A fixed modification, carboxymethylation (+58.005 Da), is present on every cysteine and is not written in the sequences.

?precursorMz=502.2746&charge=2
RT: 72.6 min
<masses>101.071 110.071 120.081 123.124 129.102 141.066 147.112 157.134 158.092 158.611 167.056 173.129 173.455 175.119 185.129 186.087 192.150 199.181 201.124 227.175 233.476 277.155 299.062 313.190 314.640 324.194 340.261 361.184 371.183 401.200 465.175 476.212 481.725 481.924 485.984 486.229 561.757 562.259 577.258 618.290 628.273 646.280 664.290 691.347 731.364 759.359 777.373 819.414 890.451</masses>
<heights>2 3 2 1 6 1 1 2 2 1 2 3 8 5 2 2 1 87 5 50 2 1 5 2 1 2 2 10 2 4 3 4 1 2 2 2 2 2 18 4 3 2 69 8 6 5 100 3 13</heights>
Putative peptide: LLLSTDS[+27.9949]AR
How sure: probable
Alternative assignments: none found
Molecular formula: C42H74N12O16
Monoisotopic mass: 1002.5346 Da
Backbone bonds with an ion: 7 of 8
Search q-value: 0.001
Source protein: Amino acid transporter heavy chain SLC3A2 (Slc3a2, P10852)
Residues the ladder does not order: S7-A8
Identified fragments: [(158.092, "y1-NH3"), (173.129, "LS-CO internal"), (175.119, "y1"), (199.181, "a2"), (201.124, "LS internal"), (227.175, "b2"), (340.261, "b3"), (361.184, "y3"), (476.212, "y4"), (577.258, "y5"), (646.280, "y6-H2O"), (664.290, "y6"), (759.359, "y7-H2O"), (777.373, "y7"), (890.451, "y8")]

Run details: Sample origin: Mus musculus. The digest was prepared with trypsin. The spectra were recorded on Orbitrap Fusion.